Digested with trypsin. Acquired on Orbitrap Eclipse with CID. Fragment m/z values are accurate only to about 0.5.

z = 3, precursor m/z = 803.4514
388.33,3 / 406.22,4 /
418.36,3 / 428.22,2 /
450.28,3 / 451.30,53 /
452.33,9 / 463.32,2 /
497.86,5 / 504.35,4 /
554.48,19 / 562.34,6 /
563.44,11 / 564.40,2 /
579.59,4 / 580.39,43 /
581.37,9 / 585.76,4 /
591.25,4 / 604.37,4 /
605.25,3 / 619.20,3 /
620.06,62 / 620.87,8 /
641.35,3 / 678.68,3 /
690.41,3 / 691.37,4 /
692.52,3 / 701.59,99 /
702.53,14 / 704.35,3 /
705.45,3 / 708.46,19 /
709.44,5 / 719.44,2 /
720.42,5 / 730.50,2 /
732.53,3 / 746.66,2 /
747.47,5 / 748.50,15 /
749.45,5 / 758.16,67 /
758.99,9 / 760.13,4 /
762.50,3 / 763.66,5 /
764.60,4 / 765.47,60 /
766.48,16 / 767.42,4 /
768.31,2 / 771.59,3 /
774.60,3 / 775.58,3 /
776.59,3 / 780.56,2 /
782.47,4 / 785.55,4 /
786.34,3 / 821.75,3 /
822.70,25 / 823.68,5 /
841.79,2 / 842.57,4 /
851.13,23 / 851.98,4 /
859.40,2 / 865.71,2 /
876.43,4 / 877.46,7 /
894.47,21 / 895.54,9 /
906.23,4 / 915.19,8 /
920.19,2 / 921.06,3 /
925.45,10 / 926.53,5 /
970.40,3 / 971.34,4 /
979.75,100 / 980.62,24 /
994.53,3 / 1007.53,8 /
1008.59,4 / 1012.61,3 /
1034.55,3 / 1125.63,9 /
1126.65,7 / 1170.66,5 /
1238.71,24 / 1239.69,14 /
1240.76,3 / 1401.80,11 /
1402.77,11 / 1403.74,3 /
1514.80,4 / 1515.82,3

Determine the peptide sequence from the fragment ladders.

Precursor record: m/z 803.4514 | charge 3+ | neutral mass 2407.332 Da.

The y series is read from the C-terminus and starts from water plus a proton (19.018):
y1 451.30: +432.28 = K(+304.21)
y2 580.39: +129.09 = E
y3 708.46: +128.07 = Q
y4 765.47: +57.01 = G
y5 894.47: +129.00 = E
y6 1007.53: +113.06 = L/I
y7 1170.66: +163.13 = Y
Between the last y ion and the whole peptide (MH+): 1237.68 = a stretch that the mass alone does not identify

b series, reading in from the N-terminus, initial value a proton (1.007):
b1 418.36: +417.35 = L/I with the terminal +304.21
b2 604.37: +186.01 = W
b3 705.45: +101.08 = T
b4 762.50: +57.05 = G
b5 925.45: +162.95 = Y
b6 1012.61: +87.16 = S
b7 1125.63: +113.02 = L/I
b8 1238.71: +113.08 = L/I
b9 1401.80: +163.09 = Y
b10 1514.80: +113.00 = L/I

The peptide [TMTpro]-LWTGYSLLYLEGQEK[TMTpro] is the match, with a theoretical mass of 2407.328 Da. Telling L from I takes more than these masses.

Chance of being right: 99%
Annotation: 979.75: b14^2+; 701.59: b9^2+; 758.16: b10^2+; 620.06: b8^2+; 765.47: y4; 451.30: y1; 580.39: y2; 822.70: b11^2+; 1238.71: b8; 851.13: b12^2+; 894.47: y5; 554.48: b7-H2O^2+; 708.46: y3; 766.48: y4 isotope; 748.50: y4-NH3; 1239.69: b8 isotope; 1401.80: b9; 1402.77: b9 isotope; 563.44: b7^2+; 925.45: b5; 581.37: y2 isotope; 1125.63: b7; 895.54: y5 isotope; 452.33: y1 isotope; 1007.53: y6; 1126.65: b7 isotope; 877.46: y5-NH3; 562.34: y2-H2O; 1170.66: y7; 709.44: y3 isotope; 749.45: y4-NH3 isotope; 747.47: y4-H2O; 926.53: b5 isotope; 604.37: b2; 1514.80: b10; 1008.59: y6 isotope; 691.37: y3-NH3; 1012.61: b6; 994.53: b6-H2O; 762.50: b4; 418.36: b1; 705.45: b3; 1515.82: b10 isotope